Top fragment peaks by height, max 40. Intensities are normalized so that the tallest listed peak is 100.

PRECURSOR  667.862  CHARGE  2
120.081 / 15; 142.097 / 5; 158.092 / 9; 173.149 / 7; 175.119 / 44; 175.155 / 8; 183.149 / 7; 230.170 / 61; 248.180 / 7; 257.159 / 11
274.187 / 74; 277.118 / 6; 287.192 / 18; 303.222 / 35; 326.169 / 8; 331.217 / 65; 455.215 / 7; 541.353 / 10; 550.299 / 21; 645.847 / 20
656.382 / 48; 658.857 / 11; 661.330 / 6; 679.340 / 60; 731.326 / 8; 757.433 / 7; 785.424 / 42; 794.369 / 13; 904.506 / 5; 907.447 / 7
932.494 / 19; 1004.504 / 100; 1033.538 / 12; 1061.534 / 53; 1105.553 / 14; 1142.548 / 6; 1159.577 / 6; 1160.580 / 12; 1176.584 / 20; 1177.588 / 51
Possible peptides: {"[+229.1629]-TPIDEFEVR": "confident, 99%"}
Modifications: a TMT 6/10/11-plex tag on the N-terminus
Chemical formula: C57[13C]4H96N13[15N]O19
Monoisotopic mass: 1333.7081 Da
Intensity explained: 80%
Bond coverage: 8 of 8
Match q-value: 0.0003
Observed mass: 1333.709 Da
Order taken from the database: none
Assigned peaks: {"y(1)": 175.119, "y(2)": 274.187, "y(4)": 550.299, "y(5)": 679.340, "y(6)": 794.369, "y(7)": 907.447, "y(8)": 1004.504, "b(1)": 331.217, "b(3)": 541.353, "b(4)": 656.382, "b(5)": 785.424, "b(6)": 932.494, "b(7)": 1061.534, "y(1)-NH3": 158.092, "y(2)-NH3": 257.159, "y(5)-H2O": 661.330, "a(1)": 303.222, "a(5)": 757.433, "a(7)": 1033.538, "precursor-H2O++": 658.857, "EF internal": 277.118, "PID internal": 326.169, "PIDE internal": 455.215, "PIDEFE internal": 731.326, "imm F": 120.081, "cleaved tag": 230.170}

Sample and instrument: The sample was obtained from Arabidopsis thaliana. Sample conditions: material: seedling. The peptides result from digestion with trypsin. Precursors were fragmented using HCD; instrument: Q Exactive.